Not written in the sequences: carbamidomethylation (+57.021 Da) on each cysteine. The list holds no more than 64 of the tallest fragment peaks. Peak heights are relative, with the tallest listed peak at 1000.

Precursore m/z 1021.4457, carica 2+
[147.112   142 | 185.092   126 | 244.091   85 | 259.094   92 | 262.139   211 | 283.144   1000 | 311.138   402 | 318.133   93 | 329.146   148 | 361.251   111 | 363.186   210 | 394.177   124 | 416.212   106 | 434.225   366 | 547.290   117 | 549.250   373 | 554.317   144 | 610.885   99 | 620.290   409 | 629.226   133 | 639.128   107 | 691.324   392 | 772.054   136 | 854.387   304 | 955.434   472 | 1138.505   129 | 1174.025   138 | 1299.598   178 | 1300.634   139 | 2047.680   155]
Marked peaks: [(147.11, "y1 +K"), (262.14, "y2 +D"), (363.19, "y3 +T"), (434.23, "y4 +A"), (549.25, "y5 +D"), (620.29, "y6 +A"), (691.32, "y7 +A"), (854.39, "y8 +Y"), (955.43, "y9 +T"), (1299.60, "y13"), (311.14, "b2 +YF"), (416.21, "y4-H2O"), (394.18, "b3-H2O"), (283.14, "a2"), (329.15, "int AADA")]
Rank 1: YFTTDDSGSLTYAADATDK (99%)
Mods: none
Calculated monoisotopic mass: 2040.8800 Da
Error: -1.5 ppm
Matched intensity: 73%
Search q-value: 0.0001
Protein: alpha-glucosidase (MMYC01_206662, A0A175VX48)
Position in protein: 252-270
Species: Madurella mycetomatis
Observed mass: 2040.877 Da
Residues the ladder does not order: Y1-F2, T3-D6, S7-L10

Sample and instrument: Source organism: Madurella mycetomatis. Sample conditions: strain: MM55; material: mycelia; treatment: iron limitation; time: 7 days; medium: iron-deplete yeast nitrogen base with glucose and glutamine, pH 6.5; extract: SDS lysate, FASP tryptic digest. For digestion, trypsin was used. MS instrument: Q Exactive | fragmentation: HCD.